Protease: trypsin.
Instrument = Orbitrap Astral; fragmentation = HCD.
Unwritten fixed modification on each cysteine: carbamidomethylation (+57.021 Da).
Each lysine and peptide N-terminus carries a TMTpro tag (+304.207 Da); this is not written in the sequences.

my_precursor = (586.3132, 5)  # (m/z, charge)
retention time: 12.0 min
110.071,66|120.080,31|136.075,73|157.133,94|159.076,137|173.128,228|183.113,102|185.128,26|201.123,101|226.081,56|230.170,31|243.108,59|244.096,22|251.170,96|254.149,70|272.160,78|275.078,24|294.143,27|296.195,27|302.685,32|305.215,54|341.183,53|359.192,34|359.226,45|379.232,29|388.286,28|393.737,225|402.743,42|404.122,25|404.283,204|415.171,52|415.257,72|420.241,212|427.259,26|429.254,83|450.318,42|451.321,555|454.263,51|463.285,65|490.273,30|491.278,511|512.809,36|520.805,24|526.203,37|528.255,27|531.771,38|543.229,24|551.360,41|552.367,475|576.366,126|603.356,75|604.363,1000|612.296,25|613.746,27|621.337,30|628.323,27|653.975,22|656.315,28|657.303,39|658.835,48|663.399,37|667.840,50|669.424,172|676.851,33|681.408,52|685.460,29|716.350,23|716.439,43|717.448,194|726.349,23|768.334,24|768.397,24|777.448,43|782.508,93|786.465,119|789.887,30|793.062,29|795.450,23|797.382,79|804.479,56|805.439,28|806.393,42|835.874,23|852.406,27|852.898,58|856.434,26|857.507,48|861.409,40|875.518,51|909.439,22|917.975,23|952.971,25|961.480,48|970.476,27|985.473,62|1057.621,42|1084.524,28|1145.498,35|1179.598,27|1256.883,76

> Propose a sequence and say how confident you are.
DALLSALSIQNYHLECNETK
Confidence in the match: 99%

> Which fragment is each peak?
604.363	b(3)
451.321	y(1)
491.278	b(2)
552.367	y(2)
173.128	int(LS-CO)
420.241	b(1)
717.448	b(4)
159.076	int(SA)
576.366	a(3)
786.465	b(5)-H2O
183.113	int(LS-H2O)
201.123	int(LS)
157.133	int(AL-CO)
797.382	y(10)-H2O++
272.160	int(LSA)
136.075	immonium Y
254.149	int(LSA-H2O)
110.071	immonium H
463.285	a(2)
243.108	int(QN)
804.479	b(5)
305.215	intact tag
681.408	y(3)
415.171	int(NYH)
875.518	b(6)
667.840	y(8)++
857.507	b(6)-H2O
658.835	y(8)-H2O++
961.480	y(13)-H2O++
777.448	y(4)-H2O
1057.621	b(8)-H2O
806.393	y(10)++
861.409	y(11)-H2O++
663.399	y(3)-H2O
359.192	int(SALS)
1084.524	y(6)
970.476	y(13)++
1179.598	y(7)-H2O
528.255	int(NYHL)
185.128	int(AL)
404.122	int(ECN)
275.078	int(CN)
543.229	int(QNYH)
795.450	y(4)

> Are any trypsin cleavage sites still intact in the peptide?
Zero.

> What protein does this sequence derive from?
Spectrin beta chain, non-erythrocytic 1 (SPTBN1, Q01082), residues 949 to 968.

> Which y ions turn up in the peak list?
y1, y2, y3, y4, y6, y8, y10 and y13.

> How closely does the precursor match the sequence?
The m/z calculates to 586.3144, so the error is -2.0 ppm.